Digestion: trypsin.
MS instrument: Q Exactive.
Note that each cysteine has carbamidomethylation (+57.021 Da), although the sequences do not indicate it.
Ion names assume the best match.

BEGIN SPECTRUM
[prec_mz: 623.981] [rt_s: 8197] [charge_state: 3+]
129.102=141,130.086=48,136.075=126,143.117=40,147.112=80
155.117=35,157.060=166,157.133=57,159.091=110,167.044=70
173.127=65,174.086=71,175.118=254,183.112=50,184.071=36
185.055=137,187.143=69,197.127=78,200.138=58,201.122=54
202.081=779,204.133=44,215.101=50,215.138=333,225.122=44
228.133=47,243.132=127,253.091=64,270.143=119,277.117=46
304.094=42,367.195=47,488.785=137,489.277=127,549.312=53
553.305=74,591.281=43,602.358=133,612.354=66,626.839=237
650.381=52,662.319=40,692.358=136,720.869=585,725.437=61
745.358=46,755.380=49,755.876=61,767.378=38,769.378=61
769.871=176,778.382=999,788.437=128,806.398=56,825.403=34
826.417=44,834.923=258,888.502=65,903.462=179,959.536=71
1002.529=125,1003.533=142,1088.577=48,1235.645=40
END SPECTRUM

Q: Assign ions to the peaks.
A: 175.118 [y1 +R], 488.785 [y8^2], 553.305 [y9^2 +E], 626.839 [y10^2 +F], 692.358 [y11^2 +M], 720.869 [y12^2 +G], 778.382 [y13^2 +D], 834.923 [y14^2 +I], 202.081 [b2 +SN], 612.354 [y5-NH3], 725.437 [y6-NH3], 888.502 [y7-NH3], 959.536 [y8-NH3], 1088.577 [y9-NH3], 1235.645 [y10-NH3], 769.378 [y13-H2O^2], 769.871 [y13-NH3^2], 826.417 [y14-NH3^2], 184.071 [b2-H2O], 185.055 [b2-NH3], 174.086 [a2], 200.138 [int(NI-CO)], 228.133 [int(NI)], 277.117 [int(FE)], 304.094 [int(DGM)], 136.075 [imm. Y]

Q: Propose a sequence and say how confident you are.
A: SNIDGMFEAYIANLRR, probability 0.99
Further peaks fit a co-eluting peptide: DHPAVAATLNNLAVLYGK (3+), giving 147.112 [y1], 204.133 [y2], 253.091 [b2], 367.195 [y3], 591.281 [b6], 650.381 [y6], 662.319 [b7]